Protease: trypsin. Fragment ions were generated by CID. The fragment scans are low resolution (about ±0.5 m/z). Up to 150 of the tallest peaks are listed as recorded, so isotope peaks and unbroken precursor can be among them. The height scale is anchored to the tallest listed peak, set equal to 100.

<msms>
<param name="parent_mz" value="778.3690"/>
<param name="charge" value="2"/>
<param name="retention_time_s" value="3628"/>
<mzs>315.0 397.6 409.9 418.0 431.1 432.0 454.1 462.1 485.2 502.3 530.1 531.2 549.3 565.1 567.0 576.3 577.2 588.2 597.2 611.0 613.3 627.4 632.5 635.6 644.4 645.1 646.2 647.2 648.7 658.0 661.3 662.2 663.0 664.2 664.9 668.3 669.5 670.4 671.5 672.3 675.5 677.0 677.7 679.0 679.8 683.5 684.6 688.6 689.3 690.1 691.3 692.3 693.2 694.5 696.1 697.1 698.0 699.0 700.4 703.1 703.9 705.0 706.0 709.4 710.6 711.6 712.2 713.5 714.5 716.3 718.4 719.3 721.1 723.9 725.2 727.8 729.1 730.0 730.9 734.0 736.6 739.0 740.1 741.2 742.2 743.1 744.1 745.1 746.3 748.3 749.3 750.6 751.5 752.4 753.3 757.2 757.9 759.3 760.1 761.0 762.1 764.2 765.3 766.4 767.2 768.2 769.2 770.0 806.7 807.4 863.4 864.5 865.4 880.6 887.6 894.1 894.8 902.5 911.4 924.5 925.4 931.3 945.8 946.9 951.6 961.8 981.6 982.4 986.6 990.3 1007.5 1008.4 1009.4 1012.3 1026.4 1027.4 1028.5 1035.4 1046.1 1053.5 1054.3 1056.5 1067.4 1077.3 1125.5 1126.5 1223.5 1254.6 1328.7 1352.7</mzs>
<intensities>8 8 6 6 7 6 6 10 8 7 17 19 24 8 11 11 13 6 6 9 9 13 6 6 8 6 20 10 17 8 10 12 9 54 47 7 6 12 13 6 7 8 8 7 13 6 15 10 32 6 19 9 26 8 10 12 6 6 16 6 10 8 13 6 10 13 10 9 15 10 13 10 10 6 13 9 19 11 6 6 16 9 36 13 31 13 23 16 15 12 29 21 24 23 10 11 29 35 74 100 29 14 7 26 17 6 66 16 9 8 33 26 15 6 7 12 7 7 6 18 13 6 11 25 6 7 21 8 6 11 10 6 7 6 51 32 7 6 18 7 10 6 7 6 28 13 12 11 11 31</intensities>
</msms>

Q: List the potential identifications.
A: GMLEVYNSLSEEGK
Posterior probability: 0.99
Competing matches: none

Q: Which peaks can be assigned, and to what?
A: 431.1 b4+, 462.1 y4+, 502.3 a5+, 530.1 b5+, 549.3 y5+, 662.2 y6+, 693.2 b6+, 749.3 y7+, 769.2 precursor-H2O++, 807.4 b7+, 863.4 y8+, 1007.5 b9+, 1009.4 y9-NH3+, 1026.4 y9+, 1027.4 y9+ 13C, 1125.5 y10+, 1126.5 y10+ 13C, 1223.5 b11+, 1254.6 y11+, 1352.7 b12+

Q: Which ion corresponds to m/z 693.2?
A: m/z 693.2, ion b6+, the first 6 residues (GMLEVY), charge 1+.

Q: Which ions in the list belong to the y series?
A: y4, y5, y6, y7, y8, y9, y10 and y11.

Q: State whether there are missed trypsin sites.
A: No, none.

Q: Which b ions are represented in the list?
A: b4, b5, b6, b7, b9, b11 and b12.